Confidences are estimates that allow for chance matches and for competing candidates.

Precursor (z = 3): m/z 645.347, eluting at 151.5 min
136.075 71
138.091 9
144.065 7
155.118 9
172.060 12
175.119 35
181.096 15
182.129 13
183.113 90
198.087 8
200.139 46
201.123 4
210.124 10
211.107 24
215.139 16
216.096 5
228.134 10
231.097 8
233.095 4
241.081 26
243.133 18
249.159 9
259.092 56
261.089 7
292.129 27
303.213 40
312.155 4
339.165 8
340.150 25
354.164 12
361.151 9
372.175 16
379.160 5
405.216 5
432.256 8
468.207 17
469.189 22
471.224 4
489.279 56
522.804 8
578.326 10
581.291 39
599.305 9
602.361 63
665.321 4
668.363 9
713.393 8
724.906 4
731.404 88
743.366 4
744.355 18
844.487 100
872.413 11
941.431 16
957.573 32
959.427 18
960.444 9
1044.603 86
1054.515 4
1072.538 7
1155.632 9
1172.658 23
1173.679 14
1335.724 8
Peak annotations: 175.119 y1 +R, 303.213 y2 +K, 432.256 y3 +E, 489.279 y4 +G, 602.361 y5 +L, 731.404 y6 +E, 844.487 y7 +L, 957.573 y8 +L, 1044.603 y9 +S, 522.804 y9(2+), 1172.658 y10 +Q, 1335.724 y11 +Y, 668.363 y11(2+), 724.906 y12(2+) +L, 228.134 b2 +QV, 599.305 b5 +EEL, 713.393 y6-H2O, 1155.632 y10-NH3, 578.326 y10-NH3(2+), 210.124 b2-H2O, 211.107 b2-NH3, 339.165 b3-H2O, 340.150 b3-NH3, 468.207 b4-H2O, 469.189 b4-NH3, 581.291 b5-H2O, 744.355 b6-H2O, 872.413 b7-H2O, 1072.538 b9-H2O, 200.139 a2, 183.113 internal SL-H2O, 198.087 internal QS-H2O, 201.123 internal SL, 215.139 internal EL-CO, 216.096 internal QS, 231.097 internal EE-CO, 241.081 internal EE-H2O, 243.133 internal EL, 259.092 internal EE, 292.129 internal YQ, 354.164 internal EEL-H2O, 361.151 internal YQS-H2O, 372.175 internal EEL, 379.160 internal YQS, 136.075 imm(Y)
Possible sequences:
  QVEELYQSLLELGEKR: 99%
Share of listed intensity explained: 88%
Protein: Spectrin alpha chain, non-erythrocytic 1 (Sptan1, P16546)
Residues: 1068-1083
Observed mass: 1933.019 Da
Residues the ladder does not order: Q1-V2

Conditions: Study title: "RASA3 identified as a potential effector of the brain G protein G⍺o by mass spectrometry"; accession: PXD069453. The material is from Mus musculus. enzyme=trypsin. Acquisition details: instrument Q Exactive Plus, fragmentation HCD.